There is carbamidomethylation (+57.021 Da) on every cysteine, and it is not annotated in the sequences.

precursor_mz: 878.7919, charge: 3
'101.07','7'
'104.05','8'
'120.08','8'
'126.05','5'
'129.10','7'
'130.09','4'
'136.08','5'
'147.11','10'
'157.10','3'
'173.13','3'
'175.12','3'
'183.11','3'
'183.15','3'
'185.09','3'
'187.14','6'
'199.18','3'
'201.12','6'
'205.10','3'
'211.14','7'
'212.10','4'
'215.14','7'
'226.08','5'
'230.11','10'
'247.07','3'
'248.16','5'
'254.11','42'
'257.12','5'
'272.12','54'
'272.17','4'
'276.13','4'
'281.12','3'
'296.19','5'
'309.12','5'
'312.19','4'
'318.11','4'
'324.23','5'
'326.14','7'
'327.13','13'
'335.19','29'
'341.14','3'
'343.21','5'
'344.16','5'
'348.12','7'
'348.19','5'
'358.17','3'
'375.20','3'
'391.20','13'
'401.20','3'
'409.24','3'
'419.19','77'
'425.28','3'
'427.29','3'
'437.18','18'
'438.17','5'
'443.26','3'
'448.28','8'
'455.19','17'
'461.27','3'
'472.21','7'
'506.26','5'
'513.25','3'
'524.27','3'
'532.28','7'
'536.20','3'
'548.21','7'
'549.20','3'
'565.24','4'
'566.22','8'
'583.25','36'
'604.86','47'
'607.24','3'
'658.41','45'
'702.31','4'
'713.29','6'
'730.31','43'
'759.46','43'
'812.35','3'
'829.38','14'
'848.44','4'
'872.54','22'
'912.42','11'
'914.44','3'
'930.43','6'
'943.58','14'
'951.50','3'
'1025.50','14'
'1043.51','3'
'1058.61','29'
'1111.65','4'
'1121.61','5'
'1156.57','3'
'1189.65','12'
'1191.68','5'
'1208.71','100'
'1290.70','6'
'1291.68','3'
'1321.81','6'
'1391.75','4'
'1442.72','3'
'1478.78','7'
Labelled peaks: y6 at 658.41, b6 at 730.31, y7 at 759.46, b5 at 583.25, y3 at 335.19, y10 at 1058.61, y8 at 872.54, b4-18 at 437.18, b4 at 455.19, b9-18 at 1025.50, y9 at 943.58, b7 at 829.38, b3 at 327.13, y11 at 1189.65, b8-18 at 912.42, internal-TQ at 230.11, y1 at 147.11, y4 at 448.28, M immonium at 104.05, b5-17 at 566.22, F immonium at 120.08, internal-PL at 211.14, internal-NTQ-18 at 326.14, internal-TL at 215.14, internal-TMD at 348.12, y1-18 at 129.10, y14 at 1478.78, internal-NTQQ at 472.21, Q immonium at 101.07, b8 at 930.43, internal-VT at 201.12, b6-17 at 713.29, internal-TL-28 at 187.14, y12 at 1290.70, internal-QQ at 257.12, internal-NTQ at 344.16, b3-18 at 309.12, internal-FVT at 348.19, internal-PLI at 324.23, y2 at 248.16, b2 at 226.08, internal-ITP at 312.19, y13 at 1391.75, y1-17 at 130.09, b5-18 at 565.24, internal-QF at 276.13, internal-TQ-18 at 212.10, internal-MDA at 318.11, internal-ITPL at 425.28, internal-FVTL at 461.27, b9 at 1043.51, internal-TQQ at 358.17, internal-MD at 247.07, internal-PL-28 at 183.15, b7-17 at 812.35, internal-VT-18 at 183.11, internal-VTLI at 427.29, internal-QFV at 375.20, internal-VT-28 at 173.13
First choice: [Gln->pyro-Glu]-QNTQQFVTLISTTMDAITPLISTK
Probability correct: 99%
Formula: C116H192N28O39S | Theoretical neutral mass: 2633.3622 Da | Precursor error: -3.2 ppm | Matched intensity: 56% | Source protein: Exportin-6 (XPO6, Q96QU8) | Residues: 645-668 | Measured neutral mass: 2633.354 Da | Residues whose order the peaks leave open: Q1-N2, P19-L20

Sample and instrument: Source organism: Homo sapiens. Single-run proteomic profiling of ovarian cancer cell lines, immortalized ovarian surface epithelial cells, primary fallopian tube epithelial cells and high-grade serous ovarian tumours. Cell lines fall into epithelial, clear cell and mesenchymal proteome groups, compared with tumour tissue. Sample details: material: cell line; strain: TYKNUCP. Protease used: trypsin. Fragmentation = HCD.